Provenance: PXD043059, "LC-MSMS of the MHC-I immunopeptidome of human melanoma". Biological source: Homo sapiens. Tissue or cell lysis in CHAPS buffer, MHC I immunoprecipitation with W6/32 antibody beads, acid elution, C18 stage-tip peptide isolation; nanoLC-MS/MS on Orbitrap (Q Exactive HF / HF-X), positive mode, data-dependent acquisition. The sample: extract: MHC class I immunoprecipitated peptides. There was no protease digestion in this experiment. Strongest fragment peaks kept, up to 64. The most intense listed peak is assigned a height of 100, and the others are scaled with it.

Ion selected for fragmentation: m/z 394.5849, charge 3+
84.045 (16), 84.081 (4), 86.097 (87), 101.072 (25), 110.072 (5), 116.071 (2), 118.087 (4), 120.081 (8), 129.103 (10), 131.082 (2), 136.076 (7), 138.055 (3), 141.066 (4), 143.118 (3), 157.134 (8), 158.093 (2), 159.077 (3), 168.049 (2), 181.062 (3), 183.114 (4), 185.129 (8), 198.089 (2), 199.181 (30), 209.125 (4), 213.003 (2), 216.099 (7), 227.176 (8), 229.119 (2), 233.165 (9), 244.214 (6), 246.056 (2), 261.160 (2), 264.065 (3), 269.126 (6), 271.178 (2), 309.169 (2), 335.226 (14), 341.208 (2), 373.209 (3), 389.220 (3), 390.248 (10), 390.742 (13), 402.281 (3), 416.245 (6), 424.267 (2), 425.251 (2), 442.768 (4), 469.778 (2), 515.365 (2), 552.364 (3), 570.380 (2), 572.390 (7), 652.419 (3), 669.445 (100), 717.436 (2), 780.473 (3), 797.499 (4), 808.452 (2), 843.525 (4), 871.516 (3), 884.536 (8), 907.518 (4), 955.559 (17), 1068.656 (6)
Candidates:
1. ILASQPGIRKV	very strong, 99%
Mods: none | Theoretical neutral mass: 1180.7292 Da | Intensity explained: 75% | Bond coverage: 9 of 10 | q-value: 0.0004 | Protein match: Aldehyde dehydrogenase family 16 member A1 (ALDH16A1, Q8IZ83) | Protein positions: 236-246 | Order not fixed by the main ion series: R9-K10
Assigned peaks: 84.045 Imm-Q-NH3, 84.081 Imm-K-NH3, 86.097 Imm-L/I, 101.072 Imm-Q, 118.087 y1, 131.082 int(AS-CO), 141.066 int(AS-H2O), 157.134 int(LA-CO), 159.077 int(AS), 185.129 int(LA), 198.089 int(SQ-H2O), 199.181 a2, 216.099 int(SQ), 227.176 b2, 335.226 y6++, 390.742 y7-NH3++, 402.281 y3, 424.267 int(PGIR), 442.768 y8++, 469.778 y9-NH3++, 515.365 y4, 552.364 int(PGIRK), 572.390 y5, 652.419 y6-NH3, 669.445 y6, 780.473 b8, 797.499 y7, 884.536 y8, 955.559 y9, 1068.656 y10